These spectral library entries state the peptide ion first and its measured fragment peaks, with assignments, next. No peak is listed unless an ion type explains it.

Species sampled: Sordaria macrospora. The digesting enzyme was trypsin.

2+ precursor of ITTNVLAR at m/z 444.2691
72.081 11 V immonium
74.060 60 T immonium
86.097 999 L/I immonium
175.120 111 y_1
185.091 15 int(TT-18)
187.144 379 a_2
197.129 85 b_2-18
203.103 22 int(TT)
215.139 167 b_2
216.098 61 int(TN)
229.129 17 y_2-17
246.156 124 y_2
298.174 33 b_3-18
315.165 52 int(TNV)
328.194 14 y_6-18^2+
337.201 12 y_6^2+
342.214 22 y_3-17
359.240 204 y_3
416.215 13 int(TTNV)
430.226 12 b_4
458.307 146 y_4
555.324 19 y_5-17
572.352 266 y_5
673.399 673 y_6
774.447 356 y_7
Estimated confidence: 99%